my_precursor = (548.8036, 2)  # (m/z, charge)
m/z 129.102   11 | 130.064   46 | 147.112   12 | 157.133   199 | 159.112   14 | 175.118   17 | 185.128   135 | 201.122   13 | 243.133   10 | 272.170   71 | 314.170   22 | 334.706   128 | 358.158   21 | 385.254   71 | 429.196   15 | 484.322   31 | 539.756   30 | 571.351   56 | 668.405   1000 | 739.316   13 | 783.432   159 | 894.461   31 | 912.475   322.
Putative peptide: ALEDPSVLPR
Certainty: firm
Molecular formula: C48H81N13O16; Precursor mass error: +0.2 ppm; Share of listed intensity explained: 94%; From protein: Ubiquitin-like modifier-activating enzyme atg7 (ATG7, Q94CD5); Residues: 127-136; Organism: Arabidopsis thaliana
Ion assignments: 157.13 = a2, 175.12 = y1, 185.13 = b2, 243.13 = internal LE, 272.17 = y2, 314.17 = b3, 334.71 = y6 2+, 358.16 = internal LED, 385.25 = y3, 429.20 = b4, 484.32 = y4, 571.35 = y5, 668.41 = y6, 783.43 = y7, 894.46 = y8-H2O, 912.48 = y8

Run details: The sample was sourced from Arabidopsis thaliana. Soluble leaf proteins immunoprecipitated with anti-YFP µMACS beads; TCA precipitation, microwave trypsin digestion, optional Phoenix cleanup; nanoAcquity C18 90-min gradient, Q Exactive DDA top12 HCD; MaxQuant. Sample details: strain: Col-0; extract: anti-YFP co-immunoprecipitate. The proteins had been digested by trypsin. Spectra from Q Exactive. Charge deconvolution was applied to those fragments whose charge was readable.